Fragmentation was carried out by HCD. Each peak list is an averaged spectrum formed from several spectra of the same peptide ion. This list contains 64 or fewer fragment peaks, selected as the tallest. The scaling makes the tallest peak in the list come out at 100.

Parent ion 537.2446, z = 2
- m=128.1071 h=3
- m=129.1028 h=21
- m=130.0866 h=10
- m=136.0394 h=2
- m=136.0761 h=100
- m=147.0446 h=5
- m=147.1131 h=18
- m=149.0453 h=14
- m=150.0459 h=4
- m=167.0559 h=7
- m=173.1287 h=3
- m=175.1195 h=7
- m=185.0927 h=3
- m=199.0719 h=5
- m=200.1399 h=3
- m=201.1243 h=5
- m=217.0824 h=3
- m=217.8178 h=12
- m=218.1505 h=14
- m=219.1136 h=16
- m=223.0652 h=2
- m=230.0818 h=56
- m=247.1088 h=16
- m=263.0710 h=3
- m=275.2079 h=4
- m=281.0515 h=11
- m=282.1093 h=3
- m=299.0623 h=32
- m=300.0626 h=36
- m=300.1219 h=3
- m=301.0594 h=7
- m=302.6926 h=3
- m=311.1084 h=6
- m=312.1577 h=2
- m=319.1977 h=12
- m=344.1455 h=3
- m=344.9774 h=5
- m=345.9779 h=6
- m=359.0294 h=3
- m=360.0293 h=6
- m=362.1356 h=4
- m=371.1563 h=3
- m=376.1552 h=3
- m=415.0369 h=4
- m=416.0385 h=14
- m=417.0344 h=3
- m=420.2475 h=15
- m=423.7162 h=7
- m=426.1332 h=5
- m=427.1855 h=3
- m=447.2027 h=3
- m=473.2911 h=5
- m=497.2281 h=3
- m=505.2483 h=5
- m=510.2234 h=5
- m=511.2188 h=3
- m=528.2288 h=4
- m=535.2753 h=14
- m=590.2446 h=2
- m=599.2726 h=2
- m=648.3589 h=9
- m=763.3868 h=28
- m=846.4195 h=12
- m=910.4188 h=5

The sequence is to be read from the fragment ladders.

With m/z 537.2446 and charge 2+, the precursor has a neutral mass of 1072.475 Da.

y series read C-terminus first; origin at water plus a proton (19.018):
y1 147.1131: +128.0953 = K
y2 218.1505: +71.0374 = A
y3 319.1977: +101.0472 = T
y4 420.2475: +101.0498 = T
y5 535.2753: +115.0278 = D
y6 648.3589: +113.0836 = L/I
y7 763.3868: +115.0279 = D
y8 910.4188: +147.0320 = M(+15.99)
From the last y ion to the whole peptide (MH+): 163.06 = Y

Starting from a proton (1.007), the b series reads from the N-terminus:
b2 311.1084: +310.1011 = a gap (could be M(+15.99) + Y, in either order)
b3 426.1332: +115.0248 = D

We match the spectrum to YM[+15.9949]DIDTTAK, calculated mass 1072.475 Da. These steps cannot tell L from I.

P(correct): 0.99
Ions assigned: 129.10 y1-H2O, 130.09 y1-NH3, 136.08 Y immonium, 147.11 y1, 200.14 y2-H2O, 201.12 y2-NH3, 218.15 y2, 247.11 b2-CH4SO, 311.11 b2, 319.20 y3, 344.15 internal DID, 362.14 b3-CH4SO, 376.16 internal M[+15.9949]DI, 420.25 y4, 426.13 b3, 447.20 y8-NH3^2+, 505.25 p-CH4SO^2+, 535.28 y5, 590.24 b5-CH4SO, 648.36 y6, 763.39 y7, 846.42 y8-CH4SO, 910.42 y8